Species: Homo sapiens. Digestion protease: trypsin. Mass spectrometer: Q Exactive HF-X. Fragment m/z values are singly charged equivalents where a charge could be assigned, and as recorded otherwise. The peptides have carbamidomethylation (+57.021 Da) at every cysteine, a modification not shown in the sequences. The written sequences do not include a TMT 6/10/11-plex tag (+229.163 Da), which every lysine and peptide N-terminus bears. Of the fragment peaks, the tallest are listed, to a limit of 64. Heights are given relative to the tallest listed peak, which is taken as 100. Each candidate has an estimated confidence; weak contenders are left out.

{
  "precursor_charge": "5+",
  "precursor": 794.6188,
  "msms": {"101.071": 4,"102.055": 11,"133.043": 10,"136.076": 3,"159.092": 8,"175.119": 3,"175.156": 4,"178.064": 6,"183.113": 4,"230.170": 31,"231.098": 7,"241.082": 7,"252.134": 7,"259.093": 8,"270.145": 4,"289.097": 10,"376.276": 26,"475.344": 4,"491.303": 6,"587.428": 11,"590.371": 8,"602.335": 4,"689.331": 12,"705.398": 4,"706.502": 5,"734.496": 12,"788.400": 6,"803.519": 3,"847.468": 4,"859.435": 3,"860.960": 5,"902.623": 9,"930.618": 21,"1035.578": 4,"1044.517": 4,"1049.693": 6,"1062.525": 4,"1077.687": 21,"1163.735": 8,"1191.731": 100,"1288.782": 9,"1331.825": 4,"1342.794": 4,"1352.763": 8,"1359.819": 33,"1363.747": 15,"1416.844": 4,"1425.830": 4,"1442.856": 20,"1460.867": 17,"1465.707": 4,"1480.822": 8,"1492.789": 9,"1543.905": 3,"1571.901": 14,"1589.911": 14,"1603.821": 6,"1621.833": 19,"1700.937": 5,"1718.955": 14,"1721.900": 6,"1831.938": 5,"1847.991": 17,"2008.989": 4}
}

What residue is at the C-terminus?
Lysine, written K.

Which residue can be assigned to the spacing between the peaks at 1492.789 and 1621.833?
Difference 129.044, in line with glutamate (E) (residue mass 129.043).

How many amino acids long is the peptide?
It has 26 residues.

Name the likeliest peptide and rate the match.
KFPVFNPATEEELCQVEEGDKEDVDK [99%]

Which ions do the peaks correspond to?
Imm-Q (101.071), Imm-E (102.055), Imm-C(cam) (133.043), cleaved tag (230.170), int. TE (231.098), int. EE-H2O (241.082), int. PAT-H2O (252.134), int. EE (259.093), int. PAT (270.145), int. CQ (289.097), y1+ (376.276), y2+ (491.303), b1+ (587.428), y3+ (590.371), int. DKE (602.335), y4+ (705.398), a2+ (706.502), b2+ (734.496), y11++ (860.960), a4+ (902.623), b4+ (930.618), a5+ (1049.693), b5+ (1077.687), a6+ (1163.735), b6+ (1191.731), b7+ (1288.782), a8+ (1331.825), b8-NH3+ (1342.794), b8+ (1359.819), y8+ (1363.747), b9-H2O+ (1442.856), b9+ (1460.867), y9+ (1492.789), b10-H2O+ (1571.901), b10+ (1589.911), y10-H2O+ (1603.821), y10+ (1621.833), b11-H2O+ (1700.937), b11+ (1718.955), y12-NH3+ (1831.938), b12+ (1847.991), y13+ (2008.989)

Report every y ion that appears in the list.
y1, y2, y3, y4, y8, y9, y10, y11 and y13.